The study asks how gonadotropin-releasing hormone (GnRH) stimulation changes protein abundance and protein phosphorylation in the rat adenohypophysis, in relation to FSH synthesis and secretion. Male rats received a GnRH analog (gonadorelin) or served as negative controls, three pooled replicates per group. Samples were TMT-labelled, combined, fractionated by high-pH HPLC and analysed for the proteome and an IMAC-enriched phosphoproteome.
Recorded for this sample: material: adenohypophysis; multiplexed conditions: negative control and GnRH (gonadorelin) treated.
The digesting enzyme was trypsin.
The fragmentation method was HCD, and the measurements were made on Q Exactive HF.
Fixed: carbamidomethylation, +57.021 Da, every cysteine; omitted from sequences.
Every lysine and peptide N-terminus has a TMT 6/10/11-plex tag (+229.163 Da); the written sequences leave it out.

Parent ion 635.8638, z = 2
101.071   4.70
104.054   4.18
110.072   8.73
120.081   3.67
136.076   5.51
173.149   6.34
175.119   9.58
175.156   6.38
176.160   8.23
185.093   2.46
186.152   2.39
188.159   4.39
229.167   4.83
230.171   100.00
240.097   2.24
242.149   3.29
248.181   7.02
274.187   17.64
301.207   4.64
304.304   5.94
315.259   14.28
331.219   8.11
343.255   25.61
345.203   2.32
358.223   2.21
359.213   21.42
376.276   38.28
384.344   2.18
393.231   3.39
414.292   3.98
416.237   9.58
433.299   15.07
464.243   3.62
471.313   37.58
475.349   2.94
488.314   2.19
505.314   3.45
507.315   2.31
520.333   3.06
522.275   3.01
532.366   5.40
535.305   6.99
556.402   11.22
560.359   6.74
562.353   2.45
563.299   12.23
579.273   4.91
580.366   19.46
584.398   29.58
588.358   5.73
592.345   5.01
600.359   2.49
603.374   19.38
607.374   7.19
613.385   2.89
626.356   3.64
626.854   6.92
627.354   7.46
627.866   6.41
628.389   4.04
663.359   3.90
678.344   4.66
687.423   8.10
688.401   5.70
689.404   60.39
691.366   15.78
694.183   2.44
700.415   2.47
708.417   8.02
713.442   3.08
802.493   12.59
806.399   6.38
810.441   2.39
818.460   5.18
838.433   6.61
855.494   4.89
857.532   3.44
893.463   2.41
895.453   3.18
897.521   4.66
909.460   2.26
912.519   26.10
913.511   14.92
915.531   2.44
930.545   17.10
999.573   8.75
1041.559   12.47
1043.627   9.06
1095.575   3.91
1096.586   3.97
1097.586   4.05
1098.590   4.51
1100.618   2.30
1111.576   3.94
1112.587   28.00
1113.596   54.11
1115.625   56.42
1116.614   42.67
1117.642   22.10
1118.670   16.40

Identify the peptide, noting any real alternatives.
EGFQFGK (prob. 0.99)

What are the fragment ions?
376.28 [y1], 433.30 [y2], 580.37 [y3], 708.42 [y4], 855.49 [y5], 912.52 [y6], 359.21 [b1], 416.24 [b2], 563.30 [b3], 691.37 [b4], 838.43 [b5], 895.45 [b6], 562.35 [y3-H2O], 331.22 [a1], 535.31 [a3], 810.44 [a5], 626.85 [precursor-H2O(2+)], 627.35 [precursor-NH3(2+)], 101.07 [imm Q], 120.08 [imm F], 230.17 [tag ion]